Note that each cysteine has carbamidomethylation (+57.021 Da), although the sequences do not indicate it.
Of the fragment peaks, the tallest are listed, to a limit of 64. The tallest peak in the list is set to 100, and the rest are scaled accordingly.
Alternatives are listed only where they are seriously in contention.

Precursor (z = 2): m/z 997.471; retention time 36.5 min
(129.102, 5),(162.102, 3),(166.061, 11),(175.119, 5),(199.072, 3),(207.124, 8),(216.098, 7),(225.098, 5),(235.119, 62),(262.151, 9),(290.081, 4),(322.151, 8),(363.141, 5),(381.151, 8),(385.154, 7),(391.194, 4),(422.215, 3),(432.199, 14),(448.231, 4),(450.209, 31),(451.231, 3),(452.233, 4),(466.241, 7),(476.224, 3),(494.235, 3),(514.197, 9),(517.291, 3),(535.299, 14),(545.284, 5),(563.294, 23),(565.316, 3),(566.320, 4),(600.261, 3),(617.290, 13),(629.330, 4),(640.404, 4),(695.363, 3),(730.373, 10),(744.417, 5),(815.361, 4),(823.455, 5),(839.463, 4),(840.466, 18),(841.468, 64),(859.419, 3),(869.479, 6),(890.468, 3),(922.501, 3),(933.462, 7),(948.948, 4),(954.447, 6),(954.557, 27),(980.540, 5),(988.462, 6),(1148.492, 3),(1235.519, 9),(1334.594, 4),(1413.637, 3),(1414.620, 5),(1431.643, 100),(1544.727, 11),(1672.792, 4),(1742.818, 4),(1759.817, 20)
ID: PHSQIPVSCEELPEESR
ID confidence: high, 99%
Mods: only the fixed ones
Calculated monoisotopic mass: 1992.9211 Da
Cleavages seen: 15 of 16
Protein: Integrin alpha-L (ITGAL, P20701)
Location: 837-853
Protein's organism: Homo sapiens
Measured neutral mass: 1992.927 Da
Labelled peaks: y1 +R at 175.119, y2 +S at 262.151, y3 +E at 391.194, y5 +PE at 617.290, y6 +L at 730.373, y7 +E at 859.419, y8 +E at 988.462, y9 +C at 1148.492, y10 +S at 1235.519, y11 +V at 1334.594, y12 +P at 1431.643, y13 +I at 1544.727, y14 +Q at 1672.792, y15 +S at 1759.817, y16²⁺ +H at 948.948, b2 +PH at 235.119, b3 +S at 322.151, b4 +Q at 450.209, b5 +I at 563.294, y5-NH3 at 600.261, y12-H2O at 1413.637, y12-NH3 at 1414.620, b4-H2O at 432.199, b5-H2O at 545.284, a2 at 207.124, a4 at 422.215, a5 at 535.299, internal SQ at 216.098, internal HS at 225.098, internal CE at 290.081, internal HSQI at 466.241

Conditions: Sample source (organism): Homo sapiens. Experimental condition: clinical group: histologically normal; time: adult; material: CD4+ T cells; extract: basic reversed-phase peptide fractionation; method: basic reversed-phase fractionation, LTQ Orbitrap Elite; fraction: 21. Digestion protease: trypsin. Acquired with HCD fragmentation.